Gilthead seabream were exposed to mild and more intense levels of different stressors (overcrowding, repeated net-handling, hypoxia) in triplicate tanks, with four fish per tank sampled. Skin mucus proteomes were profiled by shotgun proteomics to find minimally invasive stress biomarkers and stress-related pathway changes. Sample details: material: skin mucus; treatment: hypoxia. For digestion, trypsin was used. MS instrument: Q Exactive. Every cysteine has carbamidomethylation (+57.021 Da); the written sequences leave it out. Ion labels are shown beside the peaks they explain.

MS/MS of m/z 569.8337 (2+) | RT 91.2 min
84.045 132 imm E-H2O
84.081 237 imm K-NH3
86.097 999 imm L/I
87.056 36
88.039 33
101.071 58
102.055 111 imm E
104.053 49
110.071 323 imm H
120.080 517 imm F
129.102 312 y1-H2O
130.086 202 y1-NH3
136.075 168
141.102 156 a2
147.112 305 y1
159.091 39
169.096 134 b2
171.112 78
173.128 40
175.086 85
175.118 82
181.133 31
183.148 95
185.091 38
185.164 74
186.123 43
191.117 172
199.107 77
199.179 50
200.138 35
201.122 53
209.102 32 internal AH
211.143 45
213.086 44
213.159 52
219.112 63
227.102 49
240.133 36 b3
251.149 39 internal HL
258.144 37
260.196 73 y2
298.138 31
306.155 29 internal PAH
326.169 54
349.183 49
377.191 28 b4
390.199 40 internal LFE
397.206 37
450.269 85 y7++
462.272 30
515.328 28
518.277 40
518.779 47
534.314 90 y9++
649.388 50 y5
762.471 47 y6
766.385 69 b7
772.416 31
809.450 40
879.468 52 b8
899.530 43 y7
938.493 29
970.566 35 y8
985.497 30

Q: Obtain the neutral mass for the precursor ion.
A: In daltons, 1137.653, from (m/z − 1.00728) × 2.

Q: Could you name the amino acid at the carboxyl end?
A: Lysine, written K.

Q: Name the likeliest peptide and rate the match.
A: {"APAHLFEIIK": "99%"}

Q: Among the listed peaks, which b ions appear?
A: b2, b3, b4, b7 and b8.

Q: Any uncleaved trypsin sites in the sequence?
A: None were missed.

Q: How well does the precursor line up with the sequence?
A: The calculated value is m/z 569.8346, and the resulting error is -1.6 ppm.

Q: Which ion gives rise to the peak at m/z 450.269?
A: That's y7++ at m/z 450.269, in other words the last 7 residues (HLFEIIK), charge 2+.